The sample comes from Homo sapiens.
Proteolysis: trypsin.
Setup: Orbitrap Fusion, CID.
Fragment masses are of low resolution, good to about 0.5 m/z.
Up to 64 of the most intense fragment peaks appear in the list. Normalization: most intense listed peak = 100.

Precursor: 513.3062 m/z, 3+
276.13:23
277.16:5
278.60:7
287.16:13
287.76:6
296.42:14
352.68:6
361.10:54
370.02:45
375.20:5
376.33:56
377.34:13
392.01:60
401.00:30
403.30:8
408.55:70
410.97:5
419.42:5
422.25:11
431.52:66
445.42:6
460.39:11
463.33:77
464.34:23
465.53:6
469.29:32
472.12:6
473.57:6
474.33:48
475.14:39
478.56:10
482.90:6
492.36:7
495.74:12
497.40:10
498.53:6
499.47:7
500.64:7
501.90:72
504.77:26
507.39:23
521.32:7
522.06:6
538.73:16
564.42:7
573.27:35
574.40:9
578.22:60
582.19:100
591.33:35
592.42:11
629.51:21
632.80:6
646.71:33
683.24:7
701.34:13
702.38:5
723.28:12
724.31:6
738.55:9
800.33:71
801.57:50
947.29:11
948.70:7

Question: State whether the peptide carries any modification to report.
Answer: Yes. Reportable: a TMT 6/10/11-plex tag on the N-terminus and a TMT 6/10/11-plex tag on K9.

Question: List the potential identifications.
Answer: (+229.16)-QELTVFQSK(+229.16)
Probability: 99%

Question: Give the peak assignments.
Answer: 296.42 is y3 2+, 370.02 is y4 2+, 376.33 is y1, 377.34 is y1 13C, 392.01 is b5-H2O 2+, 401.00 is b5 2+, 419.42 is y5 2+, 463.33 is y2, 464.34 is y2 13C, 474.33 is b6 2+, 507.39 is precursor-H2O 3+, 538.73 is b7 2+, 591.33 is y3, 592.42 is y3 13C, 701.34 is b4, 702.38 is b4 13C, 738.55 is y4, 800.33 is b5

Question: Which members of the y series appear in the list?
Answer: y1, y2, y3, y4 and y5.

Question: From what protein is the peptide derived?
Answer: Talin-2 (TLN2, Q9Y4G6), residues 2156 to 2164.

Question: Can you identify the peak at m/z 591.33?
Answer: Peak at m/z 591.33, assigned y3: the last 3 residues (QSK), charge 1+.